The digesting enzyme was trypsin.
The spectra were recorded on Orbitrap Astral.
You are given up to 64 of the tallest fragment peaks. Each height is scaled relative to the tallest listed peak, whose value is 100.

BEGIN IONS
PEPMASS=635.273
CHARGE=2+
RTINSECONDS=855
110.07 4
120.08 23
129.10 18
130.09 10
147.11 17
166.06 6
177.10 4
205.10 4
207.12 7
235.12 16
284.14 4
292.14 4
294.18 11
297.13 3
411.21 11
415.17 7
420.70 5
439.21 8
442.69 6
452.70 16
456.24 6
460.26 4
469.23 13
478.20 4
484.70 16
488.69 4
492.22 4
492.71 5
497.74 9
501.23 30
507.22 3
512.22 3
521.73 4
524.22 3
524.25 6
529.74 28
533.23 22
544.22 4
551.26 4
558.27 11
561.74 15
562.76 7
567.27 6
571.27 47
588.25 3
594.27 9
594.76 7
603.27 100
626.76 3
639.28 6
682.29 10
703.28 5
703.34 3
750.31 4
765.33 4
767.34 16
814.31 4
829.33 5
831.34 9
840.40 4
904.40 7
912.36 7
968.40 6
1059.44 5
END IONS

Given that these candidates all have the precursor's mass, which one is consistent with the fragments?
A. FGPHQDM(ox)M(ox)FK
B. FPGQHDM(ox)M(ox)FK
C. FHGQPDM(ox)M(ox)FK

Chosen: A (FGPHQDM(ox)M(ox)FK). Ion matches (b and y): 17 for A, 13 for B and 11 for C.

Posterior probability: 99%
Peak labels:
- y1, 147.11
- y2, 294.18
- y4, 588.25
- y5, 703.28
- y6, 831.34
- y7, 968.40
- y7 2+, 484.70
- y8 2+, 533.23
- y9 2+, 561.74
- b2, 205.10
- b4, 439.21
- b5, 567.27
- b5 2+, 284.14
- b6, 682.29
- b7, 829.33
- b7 2+, 415.17
- b8 2+, 488.69
- y1-H2O, 129.10
- y1-NH3, 130.09
- y4-CH4SO, 524.25
- y5-CH4SO, 639.28
- y6-CH4SO, 767.34
- y6-NH3, 814.31
- y7-CH4SO, 904.40
- y7-CH4SO 2+, 452.70
- y8-CH4SO 2+, 501.23
- y8-H2O 2+, 524.22
- y9-CH4SO 2+, 529.74
- b7-CH4SO, 765.33
- b8-CH4SO, 912.36
- b9-CH4SO, 1059.44
- a2, 177.10
- a4, 411.21
- prec-CH4SO 2+, 603.27
- prec-NH3 2+, 626.76
- int GPH, 292.14
- int PHQD, 478.20
- imm. H, 110.07
- imm. F, 120.08